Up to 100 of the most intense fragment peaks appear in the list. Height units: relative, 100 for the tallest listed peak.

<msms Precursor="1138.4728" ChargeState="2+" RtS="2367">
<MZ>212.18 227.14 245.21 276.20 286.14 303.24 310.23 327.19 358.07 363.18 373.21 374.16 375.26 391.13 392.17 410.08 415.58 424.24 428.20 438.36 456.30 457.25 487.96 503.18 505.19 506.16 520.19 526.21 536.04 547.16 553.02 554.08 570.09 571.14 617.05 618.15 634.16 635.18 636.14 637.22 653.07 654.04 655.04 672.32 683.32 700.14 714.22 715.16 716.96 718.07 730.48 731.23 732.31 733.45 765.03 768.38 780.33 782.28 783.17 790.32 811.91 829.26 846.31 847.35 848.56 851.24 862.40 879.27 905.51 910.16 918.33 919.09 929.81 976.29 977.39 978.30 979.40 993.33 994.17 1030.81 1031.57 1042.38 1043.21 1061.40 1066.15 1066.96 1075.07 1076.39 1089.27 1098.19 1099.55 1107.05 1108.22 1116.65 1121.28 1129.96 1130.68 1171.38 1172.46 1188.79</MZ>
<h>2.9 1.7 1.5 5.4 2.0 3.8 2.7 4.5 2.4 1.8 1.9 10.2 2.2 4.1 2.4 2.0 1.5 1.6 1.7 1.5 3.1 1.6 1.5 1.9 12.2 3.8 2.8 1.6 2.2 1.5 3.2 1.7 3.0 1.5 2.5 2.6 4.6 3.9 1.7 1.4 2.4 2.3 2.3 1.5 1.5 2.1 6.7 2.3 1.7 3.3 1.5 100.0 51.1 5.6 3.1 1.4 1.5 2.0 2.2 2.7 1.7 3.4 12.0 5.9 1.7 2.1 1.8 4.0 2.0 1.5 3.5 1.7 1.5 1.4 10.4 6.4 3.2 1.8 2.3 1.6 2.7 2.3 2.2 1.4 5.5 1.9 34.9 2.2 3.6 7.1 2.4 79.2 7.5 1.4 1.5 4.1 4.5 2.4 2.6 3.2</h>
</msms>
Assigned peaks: 303.24 -> y2, 374.16 -> y3, 505.19 -> y4, 731.23 -> y6, 846.31 -> y7, 977.39 -> y8, 276.20 -> b2, 391.13 -> b3, 520.19 -> b4, 286.14 -> y2-17, 829.26 -> y7-17, 375.26 -> y3 M+1, 506.16 -> y4 M+1, 732.31 -> y6 M+1, 847.35 -> y7 M+1, 978.30 -> y8 M+1
Candidate: KM(ox)DENM(ox)EFLEMDPEMAQR (0.75) or KM(ox)DENMEFLEM(ox)DPEMAQR (0.25)
Positional isomers that this scan does not fully resolve.
Taxon: Bacillus subtilis

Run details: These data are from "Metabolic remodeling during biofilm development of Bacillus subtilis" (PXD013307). Sampled organism(s): Bacillus subtilis subsp. subtilis NCIB 3610 = ATCC 6051 = DSM 10. The sample: strain: NCIB 3610; material: pellicle biofilm cells; time: 32 h. Protease used: trypsin. Fragmentation was done with HCD. The fragment scans are low resolution (about ±0.5 m/z).